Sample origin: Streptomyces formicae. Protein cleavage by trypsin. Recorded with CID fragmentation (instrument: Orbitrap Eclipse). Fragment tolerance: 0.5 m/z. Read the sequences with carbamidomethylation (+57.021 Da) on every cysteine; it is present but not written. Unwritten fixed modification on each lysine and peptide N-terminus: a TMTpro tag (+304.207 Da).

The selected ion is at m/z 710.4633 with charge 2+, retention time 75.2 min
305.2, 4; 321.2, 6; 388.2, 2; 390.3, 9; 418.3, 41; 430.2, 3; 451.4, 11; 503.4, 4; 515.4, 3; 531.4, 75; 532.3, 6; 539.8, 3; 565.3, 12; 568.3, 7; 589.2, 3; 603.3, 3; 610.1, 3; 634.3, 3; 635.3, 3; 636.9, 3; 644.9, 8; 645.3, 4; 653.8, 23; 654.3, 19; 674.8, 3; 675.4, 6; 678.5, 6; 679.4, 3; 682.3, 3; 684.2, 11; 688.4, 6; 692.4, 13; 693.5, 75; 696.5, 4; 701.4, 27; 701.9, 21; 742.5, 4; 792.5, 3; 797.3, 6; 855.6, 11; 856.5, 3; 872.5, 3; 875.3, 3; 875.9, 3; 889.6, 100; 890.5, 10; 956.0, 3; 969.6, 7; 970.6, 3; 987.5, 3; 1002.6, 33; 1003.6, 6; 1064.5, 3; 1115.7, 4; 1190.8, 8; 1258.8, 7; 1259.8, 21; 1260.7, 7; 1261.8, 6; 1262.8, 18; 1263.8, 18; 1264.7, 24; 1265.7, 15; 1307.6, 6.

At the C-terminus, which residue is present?
Lysine (K).

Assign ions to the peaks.
* 451.4 = y1
* 565.3 = y2
* 678.5 = y3
* 792.5 = y4
* 889.6 = y5
* 1002.6 = y6
* 418.3 = b1
* 531.4 = b2
* 742.5 = b4
* 855.6 = b5
* 969.6 = b6
* 872.5 = y5-NH3
* 390.3 = a1
* 503.4 = a2
* 701.4 = p-H2O++
* 532.3 = b2 isotope
* 679.4 = y3 isotope
* 856.5 = b5 isotope
* 890.5 = y5 isotope
* 970.6 = b6 isotope
* 1003.6 = y6 isotope

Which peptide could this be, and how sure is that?
LLPNINK
P(correct): 99%
Not ruled out: n/a

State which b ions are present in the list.
b1, b2, b4, b5 and b6.

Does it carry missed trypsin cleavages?
None.